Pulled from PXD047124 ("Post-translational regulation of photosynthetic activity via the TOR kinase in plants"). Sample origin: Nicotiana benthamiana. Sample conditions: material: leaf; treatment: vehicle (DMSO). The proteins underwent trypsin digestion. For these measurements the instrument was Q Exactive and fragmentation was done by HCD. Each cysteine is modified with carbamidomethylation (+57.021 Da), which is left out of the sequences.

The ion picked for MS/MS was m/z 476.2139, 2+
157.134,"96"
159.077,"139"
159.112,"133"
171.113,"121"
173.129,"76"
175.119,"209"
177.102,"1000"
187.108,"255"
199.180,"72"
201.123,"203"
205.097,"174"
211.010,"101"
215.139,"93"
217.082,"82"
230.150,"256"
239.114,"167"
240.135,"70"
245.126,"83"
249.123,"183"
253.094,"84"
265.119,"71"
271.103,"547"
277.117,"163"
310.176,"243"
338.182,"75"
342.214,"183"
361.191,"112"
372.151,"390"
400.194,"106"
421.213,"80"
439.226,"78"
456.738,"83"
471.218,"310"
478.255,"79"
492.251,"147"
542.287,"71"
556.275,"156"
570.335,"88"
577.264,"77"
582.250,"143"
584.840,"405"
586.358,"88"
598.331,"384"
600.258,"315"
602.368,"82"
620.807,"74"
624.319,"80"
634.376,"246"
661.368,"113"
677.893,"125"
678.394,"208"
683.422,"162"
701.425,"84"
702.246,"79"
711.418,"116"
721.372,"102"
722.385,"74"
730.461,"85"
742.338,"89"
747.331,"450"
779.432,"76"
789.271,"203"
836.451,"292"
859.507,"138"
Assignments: {"y2": 271.103, "y3": 372.151, "y4": 471.218, "y5": 600.258, "y6": 747.331, "b2": 205.097, "y2-18": 253.094, "y5-18": 582.250, "a2": 177.102, "int. VTH": 338.182}
Candidate: GFFEVTHD (confident, 99%)
Theoretical neutral mass: 950.4134 Da | Error: -0.2 ppm | Backbone bonds with an ion: 5 of 7 | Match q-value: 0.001 | Measured neutral mass: 950.413 Da | Termini: one end was not made by the enzyme